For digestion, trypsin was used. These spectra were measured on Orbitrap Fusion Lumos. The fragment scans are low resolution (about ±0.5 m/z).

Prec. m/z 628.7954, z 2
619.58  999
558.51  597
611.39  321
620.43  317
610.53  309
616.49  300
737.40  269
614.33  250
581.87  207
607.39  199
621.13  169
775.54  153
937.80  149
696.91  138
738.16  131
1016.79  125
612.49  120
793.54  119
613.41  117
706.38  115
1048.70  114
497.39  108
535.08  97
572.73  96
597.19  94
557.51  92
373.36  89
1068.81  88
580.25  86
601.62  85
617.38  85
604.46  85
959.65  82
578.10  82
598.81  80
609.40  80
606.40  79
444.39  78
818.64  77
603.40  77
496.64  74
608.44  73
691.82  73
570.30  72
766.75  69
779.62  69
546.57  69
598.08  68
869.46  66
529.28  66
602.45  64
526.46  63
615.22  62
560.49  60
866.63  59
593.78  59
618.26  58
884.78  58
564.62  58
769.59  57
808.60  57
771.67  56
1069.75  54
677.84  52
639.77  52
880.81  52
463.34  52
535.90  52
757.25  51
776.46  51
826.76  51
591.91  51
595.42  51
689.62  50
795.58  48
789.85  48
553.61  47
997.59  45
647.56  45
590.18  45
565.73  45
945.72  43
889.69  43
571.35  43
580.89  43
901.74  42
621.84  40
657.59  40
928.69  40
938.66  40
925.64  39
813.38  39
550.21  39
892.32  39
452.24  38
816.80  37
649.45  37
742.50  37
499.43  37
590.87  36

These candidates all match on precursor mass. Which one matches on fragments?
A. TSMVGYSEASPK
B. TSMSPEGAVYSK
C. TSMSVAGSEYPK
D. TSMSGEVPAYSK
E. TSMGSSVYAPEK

E
Matching the b and y ions to the spectrum gives 6 for A, 5 for B, 5 for C, 7 for D and 12 for E.

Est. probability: 0.99
Peak assignments:
y3: 373.36
y4: 444.39
y5: 607.39
y6: 706.38
y7: 793.54
y9: 937.80
y10: 1068.81
y10++: 535.08
b8: 813.38
y7-H2O: 775.54
parent-H2O++: 619.58
y5 13C: 608.44
y9 13C: 938.66
y10 13C: 1069.75